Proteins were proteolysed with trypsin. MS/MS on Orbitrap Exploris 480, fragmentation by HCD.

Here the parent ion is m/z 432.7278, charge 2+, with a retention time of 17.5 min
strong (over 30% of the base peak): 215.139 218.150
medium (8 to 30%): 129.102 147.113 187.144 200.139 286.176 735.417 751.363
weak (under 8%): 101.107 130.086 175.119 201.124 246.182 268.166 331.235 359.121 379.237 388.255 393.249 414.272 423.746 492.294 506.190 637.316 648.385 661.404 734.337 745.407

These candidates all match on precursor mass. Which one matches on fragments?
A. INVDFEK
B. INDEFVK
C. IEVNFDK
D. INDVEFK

Option: B; peptide: INDEFVK. Ion matches (b and y): 3 for A, 5 for B, 2 for C and 3 for D.

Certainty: very high
Assignments: 147.113 y1 | 129.102 y1-H2O | 200.139 a2 | 751.363 y6 | 130.086 y1-NH3 | 637.316 y5 | 734.337 y6-NH3 | 101.107 immonium K | 393.249 y3 | 246.182 y2